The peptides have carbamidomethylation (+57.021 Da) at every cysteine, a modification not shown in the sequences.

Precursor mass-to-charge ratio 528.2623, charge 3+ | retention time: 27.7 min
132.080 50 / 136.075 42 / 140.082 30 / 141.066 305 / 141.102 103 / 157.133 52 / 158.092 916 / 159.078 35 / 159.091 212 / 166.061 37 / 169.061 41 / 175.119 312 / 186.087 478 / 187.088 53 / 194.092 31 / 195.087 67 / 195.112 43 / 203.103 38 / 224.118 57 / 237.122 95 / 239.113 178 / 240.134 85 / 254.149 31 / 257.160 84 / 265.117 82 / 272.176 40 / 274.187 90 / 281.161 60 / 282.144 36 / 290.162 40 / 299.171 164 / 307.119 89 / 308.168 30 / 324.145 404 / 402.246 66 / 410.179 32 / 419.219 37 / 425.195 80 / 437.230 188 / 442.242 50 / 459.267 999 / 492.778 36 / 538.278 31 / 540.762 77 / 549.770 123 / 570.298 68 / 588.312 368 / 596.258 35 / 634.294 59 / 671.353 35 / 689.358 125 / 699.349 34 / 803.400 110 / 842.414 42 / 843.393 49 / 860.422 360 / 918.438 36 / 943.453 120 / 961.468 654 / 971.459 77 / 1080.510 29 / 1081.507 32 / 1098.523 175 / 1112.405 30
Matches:
- NALWHTGNTEGQVR - 0.99
Backbone bonds with an ion: 12 of 13
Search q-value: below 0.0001
Source protein: Thrombospondin-2 (Thbs2, Q03350)
Position in protein: 1080-1093
Order not shown by the fragments: N1-A2
Assignments: 158.09 a2 | 159.09 Imm-W | 169.06 b2-NH3 | 175.12 y1 | 186.09 b2 | 239.11 int. HT | 257.16 y2-NH3 | 274.19 y2 | 281.16 b3-H2O | 282.14 b3-NH3 | 299.17 b3 | 324.15 int. WH | 402.25 y3 | 410.18 int. HTGN | 425.20 int. WHT | 437.23 int. LWH | 442.24 y4-NH3 | 459.27 y4 | 538.28 int. LWHT | 540.76 y10-H2O^2 | 549.77 y10^2 | 570.30 y5-H2O | 588.31 y5 | 634.29 y11-NH3^2 | 671.35 y6-H2O | 689.36 y6 | 699.35 y12^2 | 803.40 y7 | 842.41 y8-H2O | 843.39 y8-NH3 | 860.42 y8 | 943.45 y9-H2O | 961.47 y9 | 1080.51 y10-H2O | 1081.51 y10-NH3 | 1098.52 y10

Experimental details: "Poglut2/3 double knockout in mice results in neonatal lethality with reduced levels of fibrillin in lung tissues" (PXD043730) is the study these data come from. Origin (species): Mus musculus. Proteins were cut into peptides with trypsin. Tandem mass spectra were obtained on Q Exactive by means of HCD fragmentation.